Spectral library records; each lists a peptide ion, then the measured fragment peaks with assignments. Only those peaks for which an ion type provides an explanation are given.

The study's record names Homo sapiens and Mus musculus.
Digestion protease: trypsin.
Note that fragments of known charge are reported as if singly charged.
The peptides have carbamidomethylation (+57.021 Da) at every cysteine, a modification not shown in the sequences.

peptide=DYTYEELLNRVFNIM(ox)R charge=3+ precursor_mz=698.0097
m/z 1813.918; RelativeIntensity 1000; ion y14,
m/z 251.102; RelativeIntensity 792; ion a2,
m/z 1712.870; RelativeIntensity 790; ion y13,
m/z 1549.808; RelativeIntensity 684; ion y12,
m/z 1749.921; RelativeIntensity 581; ion y14-CH4SO,
m/z 1648.869; RelativeIntensity 422; ion y13-CH4SO,
m/z 1420.767; RelativeIntensity 300; ion y11,
m/z 279.096; RelativeIntensity 258; ion b2,
m/z 1485.812; RelativeIntensity 250; ion y12-CH4SO,
m/z 136.075; RelativeIntensity 166; ion imm Y,
m/z 1291.728; RelativeIntensity 161; ion y10,
m/z 1178.637; RelativeIntensity 141; ion y9,
m/z 1356.769; RelativeIntensity 132; ion y11-CH4SO,
m/z 380.141; RelativeIntensity 102; ion b3,
m/z 362.132; RelativeIntensity 102; ion b3-H2O,
m/z 1065.561; RelativeIntensity 76; ion y8,
m/z 120.081; RelativeIntensity 57; ion imm F,
m/z 1227.726; RelativeIntensity 50; ion y10-CH4SO,
m/z 766.398; RelativeIntensity 48; ion y12-H2O^2+,
m/z 265.118; RelativeIntensity 43; ion internal YT,
m/z 696.347; RelativeIntensity 40; ion y5,
m/z 175.118; RelativeIntensity 39; ion y1,
m/z 525.195; RelativeIntensity 30; ion b4-H2O,
m/z 632.347; RelativeIntensity 22; ion y5-CH4SO,
m/z 847.928; RelativeIntensity 13; ion y13-H2O^2+,
m/z 102.055; RelativeIntensity 13; ion imm E
Confidence: 99%